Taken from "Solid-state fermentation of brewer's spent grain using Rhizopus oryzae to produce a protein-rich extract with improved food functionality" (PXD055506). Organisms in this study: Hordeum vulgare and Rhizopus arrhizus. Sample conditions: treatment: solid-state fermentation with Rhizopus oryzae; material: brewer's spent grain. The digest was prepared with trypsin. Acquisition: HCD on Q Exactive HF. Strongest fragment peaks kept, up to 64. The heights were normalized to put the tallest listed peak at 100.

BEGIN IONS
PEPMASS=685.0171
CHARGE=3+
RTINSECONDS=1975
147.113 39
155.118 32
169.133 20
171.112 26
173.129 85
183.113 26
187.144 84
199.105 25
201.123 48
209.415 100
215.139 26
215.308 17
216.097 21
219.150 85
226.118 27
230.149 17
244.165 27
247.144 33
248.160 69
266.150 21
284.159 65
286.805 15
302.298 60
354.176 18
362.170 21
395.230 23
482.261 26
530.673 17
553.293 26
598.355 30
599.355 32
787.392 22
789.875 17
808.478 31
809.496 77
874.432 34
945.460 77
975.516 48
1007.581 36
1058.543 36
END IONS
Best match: LSTITNNNHLASSFASFTK (99%)
Modifications: none
Molecular formula: C90H141N25O30
Precursor mass error: +0.9 ppm
Observed mass: 2052.029 Da
Assigned peaks: y_1+ 147.113; y_2+ 248.160; y_3+ 395.230; y_4+ 482.261; y_5+ 553.293; y_7+ 787.392; y_8+ 874.432; y_9+ 945.460; y_10+ 1058.543; b_2+ 201.123; y_2-H2O+ 230.149; b_2-H2O+ 183.113; b_3-H2O+ 284.159; a_2+ 173.129